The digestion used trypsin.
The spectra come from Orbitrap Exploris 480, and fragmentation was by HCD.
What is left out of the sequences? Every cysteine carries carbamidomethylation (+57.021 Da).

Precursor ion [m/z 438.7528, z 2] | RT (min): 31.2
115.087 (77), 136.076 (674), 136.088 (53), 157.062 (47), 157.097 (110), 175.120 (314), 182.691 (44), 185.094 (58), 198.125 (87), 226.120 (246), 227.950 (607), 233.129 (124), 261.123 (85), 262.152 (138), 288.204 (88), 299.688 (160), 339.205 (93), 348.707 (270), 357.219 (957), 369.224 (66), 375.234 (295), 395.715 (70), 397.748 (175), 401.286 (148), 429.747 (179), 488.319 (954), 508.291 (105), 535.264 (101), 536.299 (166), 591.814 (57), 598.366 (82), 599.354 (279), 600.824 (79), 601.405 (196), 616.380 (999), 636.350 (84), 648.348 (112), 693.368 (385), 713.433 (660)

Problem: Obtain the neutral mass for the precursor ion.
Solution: 875.491 Da; that is (m/z − 1.00728) times 2.

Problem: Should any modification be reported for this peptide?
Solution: No, there is none to report.

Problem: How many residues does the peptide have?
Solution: Its length is 7 residues.

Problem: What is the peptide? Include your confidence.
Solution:
1) YPQLISR (prob. 99%)

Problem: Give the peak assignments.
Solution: 175.120 -> y1; 262.152 -> y2; 375.234 -> y3; 488.319 -> y4; 616.380 -> y5; 713.433 -> y6; 357.219 -> y6^2+; 261.123 -> b2; 598.366 -> y5-H2O; 599.354 -> y5-NH3; 299.688 -> y5-H2O^2+; 348.707 -> y6-NH3^2+; 233.129 -> a2; 429.747 -> p-H2O^2+; 198.125 -> int(PQ-CO); 226.120 -> int(PQ); 339.205 -> int(PQL); 136.076 -> imm Y

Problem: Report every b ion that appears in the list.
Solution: b2.

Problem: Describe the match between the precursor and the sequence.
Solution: m/z (calc) = 438.7505; error = +5.2 ppm.

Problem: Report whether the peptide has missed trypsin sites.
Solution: None.

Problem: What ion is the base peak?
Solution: mz=616.380; ion=y5; description=the last 5 residues (QLISR), charge 1+